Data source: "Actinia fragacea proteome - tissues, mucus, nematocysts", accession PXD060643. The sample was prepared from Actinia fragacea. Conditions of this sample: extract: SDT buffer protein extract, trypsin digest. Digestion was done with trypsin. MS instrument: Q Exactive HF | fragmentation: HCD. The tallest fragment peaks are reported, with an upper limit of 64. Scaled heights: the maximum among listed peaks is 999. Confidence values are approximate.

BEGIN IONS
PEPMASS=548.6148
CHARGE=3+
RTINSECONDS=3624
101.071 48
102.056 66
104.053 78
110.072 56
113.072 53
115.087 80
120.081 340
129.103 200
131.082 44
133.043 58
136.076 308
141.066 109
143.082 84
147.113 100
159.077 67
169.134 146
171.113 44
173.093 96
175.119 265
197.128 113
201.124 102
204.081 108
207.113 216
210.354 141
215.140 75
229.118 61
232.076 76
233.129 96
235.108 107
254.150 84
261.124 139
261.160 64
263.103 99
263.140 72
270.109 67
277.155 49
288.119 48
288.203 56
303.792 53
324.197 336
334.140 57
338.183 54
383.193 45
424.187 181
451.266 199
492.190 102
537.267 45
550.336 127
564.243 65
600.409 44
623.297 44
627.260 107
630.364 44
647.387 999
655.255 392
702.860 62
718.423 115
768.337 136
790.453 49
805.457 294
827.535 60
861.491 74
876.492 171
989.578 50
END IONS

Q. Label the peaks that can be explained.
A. y5 at 647.387, b5 at 655.255, y5(2+) at 324.197, imm. Y at 136.076, y7 at 805.457, y1 at 175.119, y3 at 451.266, internal PYY at 424.187, y8 at 876.492, internal PV-CO at 169.134, internal PY at 261.124, b6 at 768.337, y4 at 550.336, y6 at 718.423, internal PV at 197.128, internal AS-H2O at 141.066, a2 at 204.081, a5 at 627.260, b4 at 492.190, internal PY-CO at 233.129, b2 at 232.076, internal AS at 159.077, a1 at 133.043, y2 at 338.183, y9 at 989.578, internal YL at 277.155, internal PYYL at 537.267, y5-NH3 at 630.364, internal AS-CO at 131.082

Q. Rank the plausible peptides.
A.
* C[Carbamidomethyl]APYYLASAPVLYR | high